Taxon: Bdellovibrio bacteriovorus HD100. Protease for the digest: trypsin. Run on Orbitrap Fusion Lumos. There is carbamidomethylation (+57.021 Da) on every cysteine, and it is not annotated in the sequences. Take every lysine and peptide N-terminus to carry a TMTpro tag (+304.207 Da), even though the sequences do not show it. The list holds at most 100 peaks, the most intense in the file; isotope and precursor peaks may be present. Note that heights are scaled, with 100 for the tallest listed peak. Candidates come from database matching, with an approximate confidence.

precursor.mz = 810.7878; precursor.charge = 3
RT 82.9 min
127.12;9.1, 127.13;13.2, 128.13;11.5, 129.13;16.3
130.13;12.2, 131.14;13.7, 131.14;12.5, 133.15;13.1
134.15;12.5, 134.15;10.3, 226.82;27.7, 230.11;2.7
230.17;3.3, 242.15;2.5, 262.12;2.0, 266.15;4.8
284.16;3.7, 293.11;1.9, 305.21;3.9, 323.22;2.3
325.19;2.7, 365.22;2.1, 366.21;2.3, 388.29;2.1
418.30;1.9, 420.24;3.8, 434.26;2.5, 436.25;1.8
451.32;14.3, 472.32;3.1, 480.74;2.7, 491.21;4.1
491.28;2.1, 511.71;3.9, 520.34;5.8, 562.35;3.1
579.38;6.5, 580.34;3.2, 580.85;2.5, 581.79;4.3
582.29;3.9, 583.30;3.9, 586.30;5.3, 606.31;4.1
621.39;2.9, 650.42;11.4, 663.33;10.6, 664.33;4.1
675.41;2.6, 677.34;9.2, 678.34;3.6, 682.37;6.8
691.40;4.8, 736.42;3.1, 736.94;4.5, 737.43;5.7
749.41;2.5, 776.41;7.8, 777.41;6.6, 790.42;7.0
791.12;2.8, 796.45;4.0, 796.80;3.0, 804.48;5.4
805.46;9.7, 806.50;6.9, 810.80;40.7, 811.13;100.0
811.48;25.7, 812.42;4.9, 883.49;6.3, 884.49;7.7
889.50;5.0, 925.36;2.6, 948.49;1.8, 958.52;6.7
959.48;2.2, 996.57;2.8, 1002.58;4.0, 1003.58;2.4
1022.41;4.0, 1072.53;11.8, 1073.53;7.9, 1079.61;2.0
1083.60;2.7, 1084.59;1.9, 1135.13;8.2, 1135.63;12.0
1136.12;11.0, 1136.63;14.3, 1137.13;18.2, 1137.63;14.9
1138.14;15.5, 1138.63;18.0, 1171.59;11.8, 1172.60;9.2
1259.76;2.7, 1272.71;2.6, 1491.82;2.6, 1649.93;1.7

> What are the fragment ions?
y1 +K	451.32
y2 +Q	579.38
y3 +A	650.42
y5 +GV	806.50
y10	1259.76
y12^2+ +NV	736.94
b1 +D	420.24
b2 +Y	583.30
b3 +V	682.37
b6 +EFN	1072.53
b7 +V	1171.59
y2-17	562.35
int PVS-18	266.15
int PVS	284.16
cleaved tag	305.21
reporter	127.12
reporter	127.13
reporter	128.13
reporter	129.13
reporter	130.13
reporter	131.14
reporter	131.14
reporter	133.15
reporter	134.15
reporter	134.15
b6 iso1	1073.53
b7 iso1	1172.60

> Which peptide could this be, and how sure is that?
  DYVEFNVPVSVAGVAQK, probability 99%

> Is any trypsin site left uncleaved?
Zero.

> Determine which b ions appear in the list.
b1, b2, b3, b6 and b7.

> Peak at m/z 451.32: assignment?
mz=451.32; ion=y1; description=the last residue (K), charge 1+

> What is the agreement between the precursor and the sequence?
With a calculated m/z of 810.7890, the error comes to -1.5 ppm.